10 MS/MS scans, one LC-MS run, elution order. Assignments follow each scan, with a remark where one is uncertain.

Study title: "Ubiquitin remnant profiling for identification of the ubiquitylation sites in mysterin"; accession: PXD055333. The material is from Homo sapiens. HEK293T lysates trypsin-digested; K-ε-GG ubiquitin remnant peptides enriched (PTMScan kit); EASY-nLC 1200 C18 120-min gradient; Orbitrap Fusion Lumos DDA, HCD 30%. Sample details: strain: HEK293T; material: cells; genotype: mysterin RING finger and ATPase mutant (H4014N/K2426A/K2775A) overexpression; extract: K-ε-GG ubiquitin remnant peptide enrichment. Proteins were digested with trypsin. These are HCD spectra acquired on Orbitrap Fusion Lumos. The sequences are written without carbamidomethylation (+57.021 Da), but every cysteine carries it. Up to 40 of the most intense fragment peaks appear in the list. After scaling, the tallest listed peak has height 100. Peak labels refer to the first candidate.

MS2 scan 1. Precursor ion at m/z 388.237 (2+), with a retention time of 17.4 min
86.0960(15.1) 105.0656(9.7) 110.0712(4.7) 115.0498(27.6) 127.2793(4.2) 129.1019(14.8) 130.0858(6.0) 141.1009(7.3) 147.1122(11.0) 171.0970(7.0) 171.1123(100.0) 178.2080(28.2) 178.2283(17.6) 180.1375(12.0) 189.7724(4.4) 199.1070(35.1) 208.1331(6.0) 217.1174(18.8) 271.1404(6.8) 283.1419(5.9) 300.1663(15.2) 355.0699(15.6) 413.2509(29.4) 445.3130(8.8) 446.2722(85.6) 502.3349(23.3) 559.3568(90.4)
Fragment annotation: none
Match: unknown

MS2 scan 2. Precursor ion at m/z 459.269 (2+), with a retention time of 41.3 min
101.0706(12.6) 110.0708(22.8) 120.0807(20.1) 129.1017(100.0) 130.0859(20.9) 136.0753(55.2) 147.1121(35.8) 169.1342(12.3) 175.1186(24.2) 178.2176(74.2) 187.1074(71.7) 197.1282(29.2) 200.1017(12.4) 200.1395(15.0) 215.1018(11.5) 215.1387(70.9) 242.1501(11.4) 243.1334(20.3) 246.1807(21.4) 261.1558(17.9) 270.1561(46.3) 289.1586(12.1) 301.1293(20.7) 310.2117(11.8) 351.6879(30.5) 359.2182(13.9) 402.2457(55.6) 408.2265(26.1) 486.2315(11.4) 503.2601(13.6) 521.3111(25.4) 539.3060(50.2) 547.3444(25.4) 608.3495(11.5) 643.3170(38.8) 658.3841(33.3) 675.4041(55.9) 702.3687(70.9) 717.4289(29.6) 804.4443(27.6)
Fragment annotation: [(147.11, "y1"), (246.18, "y2"), (547.34, "y5"), (675.40, "y6"), (804.44, "y7"), (243.13, "b2"), (129.10, "y1-H2O"), (130.09, "y1-NH3"), (215.14, "a2"), (101.07, "Imm-Q")]
Match: LEQSTIVK
Est. probability: 0.90
Could also be: none

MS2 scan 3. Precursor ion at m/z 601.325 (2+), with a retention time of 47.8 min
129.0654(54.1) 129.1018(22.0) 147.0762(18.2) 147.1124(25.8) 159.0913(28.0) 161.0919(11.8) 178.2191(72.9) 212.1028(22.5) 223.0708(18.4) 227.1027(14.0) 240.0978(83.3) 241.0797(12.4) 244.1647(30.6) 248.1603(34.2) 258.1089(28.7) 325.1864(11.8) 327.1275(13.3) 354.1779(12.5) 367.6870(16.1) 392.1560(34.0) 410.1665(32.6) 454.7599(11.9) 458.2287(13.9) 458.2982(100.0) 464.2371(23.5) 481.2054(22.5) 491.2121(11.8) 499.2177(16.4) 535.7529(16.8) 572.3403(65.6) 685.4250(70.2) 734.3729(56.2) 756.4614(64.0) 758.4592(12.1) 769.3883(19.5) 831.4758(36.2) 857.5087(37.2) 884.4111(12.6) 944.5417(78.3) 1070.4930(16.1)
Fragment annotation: [(147.11, "y1"), (248.16, "y2"), (944.54, "y8"), (129.07, "b2"), (258.11, "b3"), (129.10, "y1-H2O"), (240.10, "b3-H2O")]
Match: AGEKVEKPDTK
Est. probability: 0.30
Could also be: none of these 0.70

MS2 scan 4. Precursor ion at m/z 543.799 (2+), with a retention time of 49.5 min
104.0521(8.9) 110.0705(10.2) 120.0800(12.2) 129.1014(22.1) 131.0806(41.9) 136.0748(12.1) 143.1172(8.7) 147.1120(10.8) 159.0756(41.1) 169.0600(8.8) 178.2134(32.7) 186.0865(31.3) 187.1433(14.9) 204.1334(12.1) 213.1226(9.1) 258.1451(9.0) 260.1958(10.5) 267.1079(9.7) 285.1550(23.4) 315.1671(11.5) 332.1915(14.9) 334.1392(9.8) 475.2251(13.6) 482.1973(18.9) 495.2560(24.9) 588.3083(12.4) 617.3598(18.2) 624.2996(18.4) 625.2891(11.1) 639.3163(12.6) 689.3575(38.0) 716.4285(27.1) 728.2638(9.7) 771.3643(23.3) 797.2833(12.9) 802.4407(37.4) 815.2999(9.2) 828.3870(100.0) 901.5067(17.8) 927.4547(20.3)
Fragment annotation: [(147.11, "y1"), (332.19, "y3"), (802.44, "y6"), (901.51, "y7"), (186.09, "b2"), (285.16, "b3"), (129.10, "y1-H2O"), (315.17, "y3-NH3"), (169.06, "b2-NH3"), (495.26, "b5-H2O")]
Match: QGVEVK[GG]NAK
Est. probability: 0.60
Could also be: none of these 0.40

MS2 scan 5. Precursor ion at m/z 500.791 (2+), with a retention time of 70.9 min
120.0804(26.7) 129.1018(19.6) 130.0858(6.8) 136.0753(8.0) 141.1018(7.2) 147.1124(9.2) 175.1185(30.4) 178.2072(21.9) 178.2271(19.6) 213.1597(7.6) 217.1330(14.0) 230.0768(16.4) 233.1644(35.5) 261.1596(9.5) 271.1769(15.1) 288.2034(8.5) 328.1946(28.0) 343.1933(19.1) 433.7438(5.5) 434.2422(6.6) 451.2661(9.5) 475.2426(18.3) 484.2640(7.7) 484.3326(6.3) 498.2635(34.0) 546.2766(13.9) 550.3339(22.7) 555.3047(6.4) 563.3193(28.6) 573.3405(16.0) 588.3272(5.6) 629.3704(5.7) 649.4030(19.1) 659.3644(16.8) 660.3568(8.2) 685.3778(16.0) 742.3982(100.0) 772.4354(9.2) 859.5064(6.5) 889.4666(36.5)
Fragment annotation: none
Match: unidentified

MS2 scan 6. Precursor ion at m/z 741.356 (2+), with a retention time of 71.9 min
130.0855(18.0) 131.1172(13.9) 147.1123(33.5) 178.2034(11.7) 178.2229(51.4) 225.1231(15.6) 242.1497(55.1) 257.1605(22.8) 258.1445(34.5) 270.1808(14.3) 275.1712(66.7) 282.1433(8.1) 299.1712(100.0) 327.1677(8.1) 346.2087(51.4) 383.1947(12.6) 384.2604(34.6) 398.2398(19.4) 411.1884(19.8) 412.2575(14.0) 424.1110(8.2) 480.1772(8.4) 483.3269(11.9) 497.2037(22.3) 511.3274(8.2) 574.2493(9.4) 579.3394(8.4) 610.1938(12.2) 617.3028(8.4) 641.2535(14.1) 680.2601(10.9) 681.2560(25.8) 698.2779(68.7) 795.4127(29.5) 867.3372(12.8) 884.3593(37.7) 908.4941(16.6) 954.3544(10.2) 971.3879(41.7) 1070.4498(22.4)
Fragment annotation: none
Match: no peptide assigned

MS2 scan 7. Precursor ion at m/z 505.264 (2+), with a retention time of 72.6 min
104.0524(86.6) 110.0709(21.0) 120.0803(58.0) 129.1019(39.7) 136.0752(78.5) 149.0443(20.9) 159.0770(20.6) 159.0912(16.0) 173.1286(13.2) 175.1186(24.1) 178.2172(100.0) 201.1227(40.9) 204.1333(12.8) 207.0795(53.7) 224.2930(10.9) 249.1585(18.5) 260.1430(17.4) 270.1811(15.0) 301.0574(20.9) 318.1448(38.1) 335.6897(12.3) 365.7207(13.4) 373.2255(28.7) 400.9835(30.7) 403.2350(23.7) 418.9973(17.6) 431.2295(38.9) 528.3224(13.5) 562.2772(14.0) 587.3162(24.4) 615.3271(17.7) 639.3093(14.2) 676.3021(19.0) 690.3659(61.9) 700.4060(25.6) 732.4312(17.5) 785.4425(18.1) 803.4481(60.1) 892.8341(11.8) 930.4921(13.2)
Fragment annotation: [(207.08, "y2"), (260.14, "b2"), (373.23, "b3"), (690.37, "b6"), (803.45, "b7"), (431.23, "y8-NH3 2+"), (785.44, "b7-H2O"), (318.14, "int(PGY)"), (104.05, "Imm-M"), (136.08, "Imm-Y")]
Match: MKLPGYLMG
Est. probability: 0.55
Could also be: none of these 0.45

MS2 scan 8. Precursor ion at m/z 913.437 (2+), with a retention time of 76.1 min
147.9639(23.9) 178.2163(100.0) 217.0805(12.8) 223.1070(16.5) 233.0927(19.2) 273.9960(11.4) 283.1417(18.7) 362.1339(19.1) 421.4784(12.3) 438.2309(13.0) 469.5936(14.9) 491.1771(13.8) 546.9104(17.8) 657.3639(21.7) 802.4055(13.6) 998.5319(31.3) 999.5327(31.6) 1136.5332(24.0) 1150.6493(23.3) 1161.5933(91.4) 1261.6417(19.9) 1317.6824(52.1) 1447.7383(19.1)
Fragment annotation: [(657.36, "y5"), (998.53, "y8"), (1161.59, "y9"), (1317.68, "y11"), (233.09, "b2-H2O"), (362.13, "b3-H2O"), (491.18, "b4-H2O"), (223.11, "a2"), (217.08, "int(SE)"), (999.53, "y8 isotope")]
Match: YSEEGVYNVQYSFIK
Est. probability: 0.90
Could also be: none

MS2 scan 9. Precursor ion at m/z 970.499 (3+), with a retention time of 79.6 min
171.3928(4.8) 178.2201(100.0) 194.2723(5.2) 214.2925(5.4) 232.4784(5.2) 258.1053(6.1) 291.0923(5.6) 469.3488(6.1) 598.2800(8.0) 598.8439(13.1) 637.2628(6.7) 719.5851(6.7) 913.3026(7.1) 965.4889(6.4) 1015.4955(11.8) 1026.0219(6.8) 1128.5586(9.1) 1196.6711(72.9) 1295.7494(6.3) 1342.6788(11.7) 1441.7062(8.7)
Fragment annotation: none
Match: no confident match

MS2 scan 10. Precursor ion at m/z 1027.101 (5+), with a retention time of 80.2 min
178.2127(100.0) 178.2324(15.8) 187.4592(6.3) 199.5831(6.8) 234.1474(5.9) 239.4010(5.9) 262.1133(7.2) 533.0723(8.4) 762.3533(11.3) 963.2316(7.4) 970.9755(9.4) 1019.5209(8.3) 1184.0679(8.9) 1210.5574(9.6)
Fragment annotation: none
Match: unidentified